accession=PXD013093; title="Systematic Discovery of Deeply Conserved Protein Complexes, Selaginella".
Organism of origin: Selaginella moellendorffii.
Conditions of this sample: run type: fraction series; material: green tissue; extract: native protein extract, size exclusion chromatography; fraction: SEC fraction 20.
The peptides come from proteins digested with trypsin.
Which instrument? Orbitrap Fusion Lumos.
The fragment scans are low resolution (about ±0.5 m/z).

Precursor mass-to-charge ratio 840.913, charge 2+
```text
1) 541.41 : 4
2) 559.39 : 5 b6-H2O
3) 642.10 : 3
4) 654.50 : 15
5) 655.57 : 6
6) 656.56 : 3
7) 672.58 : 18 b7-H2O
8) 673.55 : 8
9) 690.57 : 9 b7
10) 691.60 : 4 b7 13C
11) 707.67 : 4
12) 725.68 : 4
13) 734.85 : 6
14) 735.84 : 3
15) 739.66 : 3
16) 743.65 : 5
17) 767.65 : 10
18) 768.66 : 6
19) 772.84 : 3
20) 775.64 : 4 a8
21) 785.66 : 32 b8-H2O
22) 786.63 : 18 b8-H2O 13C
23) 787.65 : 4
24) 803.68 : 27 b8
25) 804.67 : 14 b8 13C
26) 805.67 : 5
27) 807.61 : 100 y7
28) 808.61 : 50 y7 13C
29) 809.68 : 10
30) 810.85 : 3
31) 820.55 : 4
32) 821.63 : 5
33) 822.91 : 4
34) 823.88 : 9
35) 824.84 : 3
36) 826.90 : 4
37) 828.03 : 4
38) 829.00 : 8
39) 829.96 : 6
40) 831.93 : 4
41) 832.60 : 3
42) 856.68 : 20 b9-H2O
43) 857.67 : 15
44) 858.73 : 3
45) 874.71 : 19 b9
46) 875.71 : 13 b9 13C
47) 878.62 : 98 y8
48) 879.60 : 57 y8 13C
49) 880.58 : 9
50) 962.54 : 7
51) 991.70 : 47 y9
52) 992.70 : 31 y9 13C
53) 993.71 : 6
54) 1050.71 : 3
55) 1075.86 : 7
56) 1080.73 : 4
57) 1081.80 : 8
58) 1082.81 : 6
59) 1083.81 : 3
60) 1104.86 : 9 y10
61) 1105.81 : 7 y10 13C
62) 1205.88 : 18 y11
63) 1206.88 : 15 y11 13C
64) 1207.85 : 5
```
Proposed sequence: SMSAVTLLAPDDDAFK
Confidence: 0.90
Lower-ranked matches: none close
Mods: none | Theoretical neutral mass: 1679.8076 Da | Cleavages seen: 5 of 15 | Residues the ladder does not order: S1-V5, P10-K16